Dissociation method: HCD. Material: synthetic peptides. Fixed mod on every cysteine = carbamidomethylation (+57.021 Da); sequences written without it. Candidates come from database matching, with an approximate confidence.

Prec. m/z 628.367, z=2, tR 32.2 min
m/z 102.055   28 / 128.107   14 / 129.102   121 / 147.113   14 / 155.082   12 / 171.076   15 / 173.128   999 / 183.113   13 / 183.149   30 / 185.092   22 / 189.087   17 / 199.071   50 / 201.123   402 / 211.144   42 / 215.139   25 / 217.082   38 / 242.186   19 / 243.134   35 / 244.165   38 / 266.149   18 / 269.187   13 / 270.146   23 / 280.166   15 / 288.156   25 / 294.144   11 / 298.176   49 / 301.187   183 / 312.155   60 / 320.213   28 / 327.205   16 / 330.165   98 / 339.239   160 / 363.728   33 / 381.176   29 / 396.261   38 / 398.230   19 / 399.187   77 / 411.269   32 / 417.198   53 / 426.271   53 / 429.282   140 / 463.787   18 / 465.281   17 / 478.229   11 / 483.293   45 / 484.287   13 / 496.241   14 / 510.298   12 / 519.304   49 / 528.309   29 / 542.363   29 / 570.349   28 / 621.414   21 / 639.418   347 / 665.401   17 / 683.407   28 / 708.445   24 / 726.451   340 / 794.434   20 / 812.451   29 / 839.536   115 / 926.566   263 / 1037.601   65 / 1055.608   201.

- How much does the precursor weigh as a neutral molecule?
  1254.719 Da, where the mass equals 2 times (m/z − 1.00728).

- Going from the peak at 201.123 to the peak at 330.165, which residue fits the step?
  Gap of 129.042 observed, consistent with residue mass 129.043 for glutamate (E).

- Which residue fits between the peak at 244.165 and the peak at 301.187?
  Observed difference: 57.022. Matching residue: glycine (G). Residue mass: 57.021.

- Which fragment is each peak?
  147.11 [y1 +K] | 244.17 [y2 +P] | 301.19 [y3 +G] | 429.28 [y4 +K] | 542.36 [y5 +L] | 639.42 [y6 +P] | 320.21 [y6²⁺] | 726.45 [y7 +S] | 363.73 [y7²⁺] | 839.54 [y8 +L] | 926.57 [y9 +S] | 463.79 [y9²⁺] | 1055.61 [y10 +E] | 528.31 [y10²⁺] | 201.12 [b2 +SL] | 330.17 [b3 +E] | 417.20 [b4 +S] | 129.10 [y1-H2O] | 708.45 [y7-H2O] | 411.27 [y8-H2O²⁺] | 1037.60 [y10-H2O] | 519.30 [y10-H2O²⁺] | 183.11 [b2-H2O] | 312.16 [b3-H2O] | 399.19 [b4-H2O] | 173.13 [a2] | 155.08 [internal GP] | 183.15 [internal PL-CO] | 185.09 [internal SP] | 189.09 [internal ES-CO] | 199.07 [internal ES-H2O] | 211.14 [internal PL] | 215.14 [internal LE-CO] | 217.08 [internal ES] | 242.19 [internal LK] | 243.13 [internal LE] | 270.15 [internal SLS-H2O] | 280.17 [internal LSP-H2O] | 288.16 [internal SLS] | 298.18 [internal LSP] | 339.24 [internal PLK] | 396.26 [internal PLKG] | 426.27 [internal SPLK] | 102.06 [immonium E]

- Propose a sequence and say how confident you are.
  {"SLESLSPLKGPK": "99%"}

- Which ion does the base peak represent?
  The peak at m/z 173.128 is assigned to a2, which represents the first 2 residues (SL), charge 1+, minus CO.